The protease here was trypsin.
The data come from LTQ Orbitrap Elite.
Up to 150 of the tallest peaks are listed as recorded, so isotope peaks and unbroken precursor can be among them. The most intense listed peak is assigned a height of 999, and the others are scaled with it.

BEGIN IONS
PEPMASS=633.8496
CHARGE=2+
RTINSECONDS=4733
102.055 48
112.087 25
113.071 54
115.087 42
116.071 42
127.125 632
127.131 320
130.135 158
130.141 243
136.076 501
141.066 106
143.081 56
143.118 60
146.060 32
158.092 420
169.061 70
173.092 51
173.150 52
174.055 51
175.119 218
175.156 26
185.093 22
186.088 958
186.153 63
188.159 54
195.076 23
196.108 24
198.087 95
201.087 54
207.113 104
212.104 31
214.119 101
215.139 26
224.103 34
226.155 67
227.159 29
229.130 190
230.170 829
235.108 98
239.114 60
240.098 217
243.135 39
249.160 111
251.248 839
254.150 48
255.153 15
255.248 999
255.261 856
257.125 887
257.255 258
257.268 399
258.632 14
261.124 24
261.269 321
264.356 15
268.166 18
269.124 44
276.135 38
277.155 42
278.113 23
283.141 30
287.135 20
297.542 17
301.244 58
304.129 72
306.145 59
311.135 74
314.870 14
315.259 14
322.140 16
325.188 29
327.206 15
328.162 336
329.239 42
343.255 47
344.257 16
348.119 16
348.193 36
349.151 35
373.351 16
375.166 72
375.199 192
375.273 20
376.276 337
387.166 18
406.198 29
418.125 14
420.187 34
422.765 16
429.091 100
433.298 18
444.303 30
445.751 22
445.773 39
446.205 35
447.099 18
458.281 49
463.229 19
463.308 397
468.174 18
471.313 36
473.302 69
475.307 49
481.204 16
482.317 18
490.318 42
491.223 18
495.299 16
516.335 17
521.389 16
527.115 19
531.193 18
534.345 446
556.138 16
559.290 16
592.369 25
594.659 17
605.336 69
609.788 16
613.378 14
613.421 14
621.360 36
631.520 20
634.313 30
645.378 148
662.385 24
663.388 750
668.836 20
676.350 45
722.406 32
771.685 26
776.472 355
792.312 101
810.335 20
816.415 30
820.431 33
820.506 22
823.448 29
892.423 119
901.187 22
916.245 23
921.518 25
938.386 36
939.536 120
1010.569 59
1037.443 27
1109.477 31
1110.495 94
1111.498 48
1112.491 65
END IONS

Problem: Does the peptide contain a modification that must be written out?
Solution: Yes, list a TMT 6/10/11-plex tag on K10.

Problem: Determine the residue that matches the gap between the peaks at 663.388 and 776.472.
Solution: With a residue mass of 113.084, leucine or isoleucine (L/I) matches the gap of 113.084.

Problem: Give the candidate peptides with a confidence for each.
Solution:
#1 NAAAYIEASK(+229.16), high

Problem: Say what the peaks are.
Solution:
  102.055 E immonium
  115.087 int(AA-CO)
  127.125 reporter
  127.131 reporter
  130.135 reporter
  130.141 reporter
  136.076 Y immonium
  143.081 int(AA)
  158.092 a2
  169.061 b2-NH3
  173.092 int(EA-CO)
  186.088 b2
  201.087 int(EA)
  207.113 int(AY-CO)
  214.119 int(AAA)
  215.139 int(IE-CO)
  229.130 a3
  230.170 cleaved tag
  235.108 int(AY)
  239.114 b3-H2O
  240.098 b3-NH3
  243.135 int(IE)
  249.160 int(YI-CO)
  257.125 b3
  277.155 int(YI)
  306.145 int(AAY)
  311.135 b4-NH3
  328.162 b4
  348.193 int(AYI)
  376.276 y1
  406.198 int(YIE)
  463.229 a5
  463.308 y2
  491.223 b5
  516.335 y3-H2O
  534.345 y3
  645.378 y4-H2O
  663.388 y4
  776.472 y5
  921.518 y6-H2O
  939.536 y6
  1010.569 y7

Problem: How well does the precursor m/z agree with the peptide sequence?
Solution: Taking 633.8482 as the calculated m/z, the error equals +2.2 ppm.